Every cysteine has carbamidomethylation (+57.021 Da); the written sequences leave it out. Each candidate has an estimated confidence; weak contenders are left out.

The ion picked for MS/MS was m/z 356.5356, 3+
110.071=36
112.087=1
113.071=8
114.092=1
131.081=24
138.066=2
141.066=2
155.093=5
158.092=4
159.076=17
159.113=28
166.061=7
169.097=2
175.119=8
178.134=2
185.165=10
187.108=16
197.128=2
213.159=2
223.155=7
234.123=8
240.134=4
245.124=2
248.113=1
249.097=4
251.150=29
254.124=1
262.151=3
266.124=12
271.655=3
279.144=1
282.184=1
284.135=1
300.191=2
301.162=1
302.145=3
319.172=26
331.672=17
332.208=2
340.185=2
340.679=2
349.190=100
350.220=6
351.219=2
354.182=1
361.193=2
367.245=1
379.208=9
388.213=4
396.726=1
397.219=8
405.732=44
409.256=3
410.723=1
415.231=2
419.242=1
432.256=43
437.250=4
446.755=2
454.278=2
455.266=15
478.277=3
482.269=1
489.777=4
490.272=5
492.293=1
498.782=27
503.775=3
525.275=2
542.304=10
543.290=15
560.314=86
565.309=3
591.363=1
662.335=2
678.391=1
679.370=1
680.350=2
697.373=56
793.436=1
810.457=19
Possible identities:
  ASVLHQLGSR | near certain
Modified residues: none
Elemental formula: C45H78N16O14
Precursor error: -3.2 ppm
Backbone bonds with an ion: 9 of 9
Protein match: Mitogen-activated protein kinase 15 (MAPK15, Q8TD08)
Residues: 251-260
Residues the ladder does not order: none
Fragment assignments: 110.071: H immonium; 112.087: R-NH3 immonium; 131.081: a2; 141.066: b2-H2O; 158.092: y1-NH3; 159.076: b2; 159.113: int(SV-CO); 169.097: int(SV-H2O); 175.119: y1; 185.165: int(VL-CO); 187.108: int(SV); 213.159: int(VL); 223.155: int(LH-CO); 240.134: b3-H2O; 245.124: y2-NH3; 251.150: int(LH); 262.151: y2; 266.124: int(HQ); 271.655: y5-H2O^2+; 300.191: int(SVL); 301.162: y3-H2O; 302.145: y3-NH3; 319.172: y3; 340.185: y6-H2O^2+; 340.679: y6-NH3^2+; 349.190: y6^2+; 350.220: int(VLH); 379.208: int(LHQ); 396.726: y7-H2O^2+; 397.219: y7-NH3^2+; 405.732: y7^2+; 415.231: y4-NH3; 432.256: y4; 437.250: int(SVLH); 446.755: y8-NH3^2+; 455.266: y8^2+; 478.277: int(VLHQ); 489.777: y9-H2O^2+; 490.272: b5-H2O; 492.293: int(LHQL); 498.782: y9^2+; 542.304: y5-H2O; 543.290: y5-NH3; 560.314: y5; 680.350: y6-NH3; 697.373: y6; 793.436: y7-NH3; 810.457: y7

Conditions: Sample origin: Homo sapiens. For digestion, trypsin was used. The fragments were produced by HCD.